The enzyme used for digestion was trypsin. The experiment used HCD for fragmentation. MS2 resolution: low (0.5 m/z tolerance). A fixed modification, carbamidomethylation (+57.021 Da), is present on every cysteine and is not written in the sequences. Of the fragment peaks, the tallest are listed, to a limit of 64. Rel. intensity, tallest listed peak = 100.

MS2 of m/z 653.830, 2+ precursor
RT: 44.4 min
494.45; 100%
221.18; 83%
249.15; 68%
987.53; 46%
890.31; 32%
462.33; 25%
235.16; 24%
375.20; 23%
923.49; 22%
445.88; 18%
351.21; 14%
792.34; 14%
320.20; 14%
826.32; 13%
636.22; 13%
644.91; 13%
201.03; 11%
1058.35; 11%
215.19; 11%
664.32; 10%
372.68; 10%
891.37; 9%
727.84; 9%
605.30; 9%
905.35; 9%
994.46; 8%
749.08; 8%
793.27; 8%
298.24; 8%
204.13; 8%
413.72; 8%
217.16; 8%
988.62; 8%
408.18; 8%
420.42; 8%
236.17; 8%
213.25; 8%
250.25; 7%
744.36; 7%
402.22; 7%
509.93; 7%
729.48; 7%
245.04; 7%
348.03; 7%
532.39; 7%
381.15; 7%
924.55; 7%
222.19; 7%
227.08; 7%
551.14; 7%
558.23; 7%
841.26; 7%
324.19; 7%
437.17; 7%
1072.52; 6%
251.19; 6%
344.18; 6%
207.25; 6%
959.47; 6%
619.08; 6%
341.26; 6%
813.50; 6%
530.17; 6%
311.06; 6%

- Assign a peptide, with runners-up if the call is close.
  1. TFAPPEWM[+15.9949]ALK	95%

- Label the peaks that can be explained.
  {"a2+": 221.18, "b2+": 249.15, "b3+": 320.20, "y7++": 445.88, "y8++": 494.45, "precursor-H2O++": 644.91, "y5+": 664.32, "y7+": 890.31, "y7+ M+1": 891.37, "y8+": 987.53, "y8+ M+1": 988.62}